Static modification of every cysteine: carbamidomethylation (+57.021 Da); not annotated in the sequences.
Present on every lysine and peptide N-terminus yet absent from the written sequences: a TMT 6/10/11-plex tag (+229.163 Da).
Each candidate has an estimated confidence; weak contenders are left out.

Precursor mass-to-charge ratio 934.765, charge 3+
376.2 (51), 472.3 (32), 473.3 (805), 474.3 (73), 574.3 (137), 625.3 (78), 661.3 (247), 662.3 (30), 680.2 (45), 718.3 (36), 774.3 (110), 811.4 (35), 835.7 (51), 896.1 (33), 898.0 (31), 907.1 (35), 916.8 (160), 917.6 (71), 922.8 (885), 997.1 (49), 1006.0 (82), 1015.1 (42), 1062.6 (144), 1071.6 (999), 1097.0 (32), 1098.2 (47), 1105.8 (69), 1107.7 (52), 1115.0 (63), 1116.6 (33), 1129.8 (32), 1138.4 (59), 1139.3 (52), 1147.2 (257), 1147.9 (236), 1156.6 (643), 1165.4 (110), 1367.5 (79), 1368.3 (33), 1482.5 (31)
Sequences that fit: {"S[Phospho]PADSGNDQDANGTSSSQLSTPK": 0.75, "SPADS[Phospho]GNDQDANGTSSSQLSTPK": 0.10}
Source protein: Neuronal migration protein doublecortin (Dcx, O88809) | Residues: 306-328 | Neutral mass: 2801.273 Da
Assigned peaks for the leading candidate: y(1) at 376.2 | y(2) at 473.3 | y(2) isotope at 474.3 | y(3) at 574.3 | y(4) or y(11)++ at 661.3 | b(4) at 680.2 | y(12)++ at 718.3 | y(5) at 774.3 | b(18)-H2O++ at 1006.0 | b(19)++ at 1071.6 | b(20)-H2O++ at 1105.8 | b(20)++ at 1115.0 | b(21)-H3PO4++ at 1116.6 | b(21)-H2O++ at 1156.6 | b(21)++ or b(22)-H3PO4++ at 1165.4 | b(11) at 1367.5 | b(11) isotope at 1368.3

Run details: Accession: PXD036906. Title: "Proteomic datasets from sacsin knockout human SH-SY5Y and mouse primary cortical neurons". The sample analysed here came from Mus musculus. Cleavage enzyme: trypsin. Fragmentation by CID. Fragment masses are of low resolution, good to about 0.5 m/z.